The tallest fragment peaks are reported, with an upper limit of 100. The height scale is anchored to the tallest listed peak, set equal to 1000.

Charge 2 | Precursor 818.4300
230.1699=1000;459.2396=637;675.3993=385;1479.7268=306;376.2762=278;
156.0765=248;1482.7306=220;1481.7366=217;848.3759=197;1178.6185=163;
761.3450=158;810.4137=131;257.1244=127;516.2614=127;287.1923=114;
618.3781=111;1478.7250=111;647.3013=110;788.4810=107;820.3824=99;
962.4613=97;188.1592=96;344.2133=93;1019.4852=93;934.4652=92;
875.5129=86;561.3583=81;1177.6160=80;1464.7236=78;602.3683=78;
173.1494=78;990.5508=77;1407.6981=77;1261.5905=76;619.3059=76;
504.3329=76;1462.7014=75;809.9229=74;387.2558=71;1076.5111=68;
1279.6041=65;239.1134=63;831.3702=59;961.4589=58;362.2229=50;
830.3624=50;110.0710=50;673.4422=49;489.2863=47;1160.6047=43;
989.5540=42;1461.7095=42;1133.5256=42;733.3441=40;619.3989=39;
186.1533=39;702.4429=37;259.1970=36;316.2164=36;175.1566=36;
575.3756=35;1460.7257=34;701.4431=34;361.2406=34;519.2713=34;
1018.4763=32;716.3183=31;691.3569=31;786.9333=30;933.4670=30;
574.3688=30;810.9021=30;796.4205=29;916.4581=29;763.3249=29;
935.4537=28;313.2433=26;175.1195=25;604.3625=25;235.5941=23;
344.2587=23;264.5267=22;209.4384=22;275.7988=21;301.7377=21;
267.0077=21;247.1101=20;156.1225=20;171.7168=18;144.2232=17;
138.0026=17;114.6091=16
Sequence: [+229.1629]-GGDGMNSIGGGQK[+229.1629]
Confidence: confident
Also possible: none in contention
Modified residues: a TMT 6/10/11-plex tag on the N-terminus and a TMT 6/10/11-plex tag on K13 | Theoretical neutral mass: 1634.8452 Da | Intensity explained: 51% | Bonds covered: 12 of 12 | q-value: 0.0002 | Species: Mus musculus | Precursor neutral mass: 1634.845 Da | Residues whose order the peaks leave open: none
Annotated peaks:
230.1699: intact tag
459.2396: b3
675.3993: y5
376.2762: y1
848.3759: b7
761.3450: b6
516.2614: b4
287.1923: b1
618.3781: y4
647.3013: b5
788.4810: y6
820.3824: a7
344.2133: b2
875.5129: y7
561.3583: y3
1177.6160: y10
619.3059: a5
504.3329: y2
809.9229: precursor-NH3²⁺
961.4589: b8
830.3624: b7-H2O
989.5540: y8
733.3441: a6
259.1970: a1
316.2164: a2
1018.4763: b9
933.4670: a8

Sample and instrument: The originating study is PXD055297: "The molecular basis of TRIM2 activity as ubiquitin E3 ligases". Organisms in this study: Homo sapiens and Mus musculus. Sample conditions: method: TMT isobaric labelling, high pH reversed-phase fractionation, nanoLC-MS/MS DDA; fraction: fraction 10. Cleavage enzyme: trypsin. These are HCD spectra.